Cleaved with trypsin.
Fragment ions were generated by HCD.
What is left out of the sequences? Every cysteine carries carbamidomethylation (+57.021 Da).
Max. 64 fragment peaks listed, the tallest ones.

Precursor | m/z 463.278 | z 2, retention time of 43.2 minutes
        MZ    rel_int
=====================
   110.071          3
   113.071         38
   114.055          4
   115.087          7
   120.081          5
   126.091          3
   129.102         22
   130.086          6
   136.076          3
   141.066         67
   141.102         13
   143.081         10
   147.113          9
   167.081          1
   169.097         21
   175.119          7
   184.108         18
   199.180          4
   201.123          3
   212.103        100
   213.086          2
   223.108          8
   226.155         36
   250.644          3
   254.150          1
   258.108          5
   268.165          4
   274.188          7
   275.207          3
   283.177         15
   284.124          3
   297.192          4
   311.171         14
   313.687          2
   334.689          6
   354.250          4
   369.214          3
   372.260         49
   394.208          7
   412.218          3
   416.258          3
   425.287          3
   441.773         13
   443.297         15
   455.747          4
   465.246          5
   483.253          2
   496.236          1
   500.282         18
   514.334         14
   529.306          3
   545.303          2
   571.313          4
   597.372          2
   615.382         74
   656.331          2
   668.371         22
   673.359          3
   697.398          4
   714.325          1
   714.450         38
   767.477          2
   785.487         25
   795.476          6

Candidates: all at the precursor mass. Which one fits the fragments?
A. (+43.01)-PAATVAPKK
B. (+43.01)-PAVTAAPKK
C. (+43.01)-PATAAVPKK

(+43.01)-PAVTAAPKK, listed as B.

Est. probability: 0.99
Annotation:
- a1, 113.071
- AA-CO internal, 115.087
- y1-H2O, 129.102
- y1-NH3, 130.086
- b1, 141.066
- AP-CO internal, 141.102
- AA internal, 143.081
- y1, 147.113
- AP internal, 169.097
- a2, 184.108
- VT internal, 201.123
- b2, 212.103
- PK internal, 226.155
- y2, 275.207
- a3, 283.177
- APK internal, 297.192
- b3, 311.171
- y3-H2O, 354.250
- y3, 372.260
- b4-H2O, 394.208
- b4, 412.218
- y4-H2O, 425.287
- y4, 443.297
- b5-H2O, 465.246
- b5, 483.253
- y5, 514.334
- y6-H2O, 597.372
- y6, 615.382
- y7, 714.450
- y8-H2O, 767.477
- y8, 785.487